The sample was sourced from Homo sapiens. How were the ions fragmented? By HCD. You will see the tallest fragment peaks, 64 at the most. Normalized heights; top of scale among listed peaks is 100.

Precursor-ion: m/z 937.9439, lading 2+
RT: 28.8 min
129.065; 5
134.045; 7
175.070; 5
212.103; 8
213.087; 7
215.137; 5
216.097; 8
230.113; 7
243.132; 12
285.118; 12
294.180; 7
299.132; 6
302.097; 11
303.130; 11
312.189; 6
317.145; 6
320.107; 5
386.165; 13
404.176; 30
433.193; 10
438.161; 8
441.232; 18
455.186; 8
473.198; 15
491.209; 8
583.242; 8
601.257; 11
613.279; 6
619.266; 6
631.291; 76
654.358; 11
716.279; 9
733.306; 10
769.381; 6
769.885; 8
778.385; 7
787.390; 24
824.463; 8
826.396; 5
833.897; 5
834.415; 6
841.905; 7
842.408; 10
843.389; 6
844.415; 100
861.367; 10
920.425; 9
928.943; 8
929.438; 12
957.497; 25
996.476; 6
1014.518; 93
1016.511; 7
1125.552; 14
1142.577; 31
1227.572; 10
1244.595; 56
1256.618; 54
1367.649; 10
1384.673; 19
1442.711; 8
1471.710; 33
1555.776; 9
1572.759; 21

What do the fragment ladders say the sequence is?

The precursor m/z of 937.9439 at charge 2+ translates to a neutral mass of 1873.873 Da.

y ions read from the C-terminal end; the starting point is water plus a proton (19.018):
y1 134.045: +115.027 = D
y ion 320.107: +186.062 = a gap that could be W, or A + D, or E + G
y ion 433.193: +113.086 = L/I
y ion 631.291: +198.098 = a gap that could be P + T
y ion 787.390: +156.099 = R
y ion 844.415: +57.025 = G
y ion 957.497: +113.082 = L/I
y ion 1014.518: +57.021 = G
y ion 1142.577: +128.059 = Q
y ion 1256.618: +114.041 = N
y ion 1384.673: +128.055 = Q
y ion 1471.710: +87.037 = S
y ion 1572.759: +101.049 = T
MH+ - last y ion: 302.12 = residues left unassigned

b fragments, read from the N-terminus, starting with one proton (1.007):
b2 175.070: +174.063 = a mass that would fit S + S
b3 303.130: +128.060 = Q
b4 404.176: +101.046 = T
b5 491.209: +87.033 = S
b6 619.266: +128.057 = Q
b7 733.306: +114.040 = N
b8 861.367: +128.061 = Q
b ion 1244.595: +383.228 = residues left unassigned
b ion 1555.776: +311.181 = residues left unassigned
Spacing between the final b ion and MH+ minus water: 301.09 = a gap that could be D + W

Reading, N- to C-terminus: [174.063]QTSQNQGLGR[198.098]L[186.062]D (unresolved stretches are given as masses). Mass does not tell L from I, so L stands for either.

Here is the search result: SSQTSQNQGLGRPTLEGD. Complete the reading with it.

174.063 Da is SS, whose residues add up to 174.064.
198.098 Da is PT, whose residues add up to 198.100.
186.062 Da is EG, whose residues add up to 186.064.
Total: 1873.877 Da calculated, 1873.873 Da from the precursor.

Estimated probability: 0.99
Annotated peaks: 134.05 [y1], 175.07 [b2], 212.10 [int. QT-H2O], 215.14 [int. TL], 216.10 [int. SQ], 230.11 [int. QT], 243.13 [int. LE], 285.12 [b3-H2O], 294.18 [int. PTL-H2O], 299.13 [int. SQT-H2O], 302.10 [y3-H2O], 303.13 [b3], 312.19 [int. PTL], 317.15 [int. SQT], 320.11 [y3], 386.17 [b4-H2O], 404.18 [b4], 433.19 [y4], 441.23 [int. PTLE], 473.20 [b5-H2O], 491.21 [b5], 601.26 [b6-H2O], 613.28 [y6-H2O], 619.27 [b6], 631.29 [y6], 716.28 [b7-NH3], 733.31 [b7], 769.38 [y7-H2O], 769.89 [b15-NH3++], 778.39 [b15++], 787.39 [y7], 826.40 [y8-H2O], 841.91 [y16-H2O++], 842.41 [y16-H2O++ iso1], 844.42 [y8], 861.37 [b8], 928.94 [p-H2O++], 929.44 [p-NH3++], 957.50 [y9], 1014.52 [y10], 1125.55 [y11-NH3], 1142.58 [y11], 1227.57 [b12-NH3], 1244.60 [b12], 1256.62 [y12], 1367.65 [y13-NH3], 1384.67 [y13], 1471.71 [y14], 1555.78 [b15], 1572.76 [y15]